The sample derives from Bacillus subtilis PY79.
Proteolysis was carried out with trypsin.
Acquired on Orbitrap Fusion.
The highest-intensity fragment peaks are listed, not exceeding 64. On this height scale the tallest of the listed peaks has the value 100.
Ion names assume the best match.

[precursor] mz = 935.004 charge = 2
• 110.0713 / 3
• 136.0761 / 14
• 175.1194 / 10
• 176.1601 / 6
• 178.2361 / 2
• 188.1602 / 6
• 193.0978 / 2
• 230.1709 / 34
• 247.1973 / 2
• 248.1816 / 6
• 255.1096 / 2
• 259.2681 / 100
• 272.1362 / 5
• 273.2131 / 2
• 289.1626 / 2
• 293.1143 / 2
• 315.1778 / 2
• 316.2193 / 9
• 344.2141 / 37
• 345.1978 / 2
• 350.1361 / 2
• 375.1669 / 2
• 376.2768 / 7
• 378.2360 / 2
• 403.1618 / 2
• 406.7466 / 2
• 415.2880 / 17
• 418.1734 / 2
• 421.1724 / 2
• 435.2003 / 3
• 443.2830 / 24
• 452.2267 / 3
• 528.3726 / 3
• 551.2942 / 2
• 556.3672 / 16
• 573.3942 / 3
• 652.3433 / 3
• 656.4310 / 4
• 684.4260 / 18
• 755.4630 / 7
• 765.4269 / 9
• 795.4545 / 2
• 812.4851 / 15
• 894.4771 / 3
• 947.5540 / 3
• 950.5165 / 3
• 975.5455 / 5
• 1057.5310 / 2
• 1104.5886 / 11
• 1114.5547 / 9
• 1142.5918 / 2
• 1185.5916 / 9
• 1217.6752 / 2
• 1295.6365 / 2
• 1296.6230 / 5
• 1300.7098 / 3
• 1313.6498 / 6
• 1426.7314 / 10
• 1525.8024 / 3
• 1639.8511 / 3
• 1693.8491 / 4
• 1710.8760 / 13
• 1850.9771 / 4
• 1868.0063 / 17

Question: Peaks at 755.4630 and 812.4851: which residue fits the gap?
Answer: The residue mass of glycine (G) is 57.0215, which matches the gap of 57.0221.

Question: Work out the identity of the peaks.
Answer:
175.1194 y1
289.1626 y2
452.2267 y3
551.2942 y4
652.3433 y5
765.4269 y6
894.4771 y7
1057.5310 y8
1114.5547 y9
1185.5916 y10
1313.6498 y11
1426.7314 y12
1525.8024 y13
344.2141 b1
443.2830 b2
556.3672 b3
684.4260 b4
755.4630 b5
812.4851 b6
975.5455 b7
1104.5886 b8
1217.6752 b9
272.1362 y2-NH3
435.2003 y3-NH3
1295.6365 y11-H2O
1296.6230 y11-NH3
795.4545 b6-NH3
1300.7098 b10-H2O
316.2193 a1
415.2880 a2
528.3726 a3
656.4310 a4
947.5540 a7
293.1143 internal YE
350.1361 internal GYE
421.1724 internal AGYE
136.0761 Imm-Y
230.1709 intact tag

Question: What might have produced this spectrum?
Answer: {"(tmt)-NVLQAGYELTVYNR": "very strong, 99%"}